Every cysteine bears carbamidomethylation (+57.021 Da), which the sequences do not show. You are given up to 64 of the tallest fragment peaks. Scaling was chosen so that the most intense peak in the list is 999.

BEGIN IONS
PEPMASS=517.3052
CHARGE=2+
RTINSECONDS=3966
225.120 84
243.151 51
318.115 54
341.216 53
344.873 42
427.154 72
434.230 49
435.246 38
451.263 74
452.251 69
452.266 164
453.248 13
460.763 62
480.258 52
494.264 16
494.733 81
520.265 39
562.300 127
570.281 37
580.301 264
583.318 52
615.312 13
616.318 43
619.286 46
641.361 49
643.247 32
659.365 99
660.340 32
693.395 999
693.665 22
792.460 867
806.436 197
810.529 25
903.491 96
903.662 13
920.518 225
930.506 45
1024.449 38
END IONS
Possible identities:
1. IQVLEYLR [confident, 99%]
Calculated monoisotopic mass: 1032.5968 Da | Precursor error: -0.9 ppm | Share of listed intensity explained: 67% | Bonds covered: 5 of 7 | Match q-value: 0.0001 | Source protein: Glycosyl transferase family 2 (BKM63_21335, A0A1J7BMZ4) | Protein's organism: Flavobacterium johnsoniae | Order not fixed by the main ion series: Y6-R8
Annotated peaks: 225.12 is b2-NH3, 341.22 is b3, 451.26 is y3, 452.25 is y7-NH3++, 460.76 is y7++, 562.30 is y4-H2O, 580.30 is y4, 693.40 is y5, 792.46 is y6, 903.49 is y7-NH3, 920.52 is y7

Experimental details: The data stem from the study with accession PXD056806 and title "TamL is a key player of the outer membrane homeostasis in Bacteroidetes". The sample was taken from Flavobacterium johnsoniae. Sample conditions: medium: CYE medium. Digestion enzyme: trypsin. Analysis was carried out on timsTOF Pro.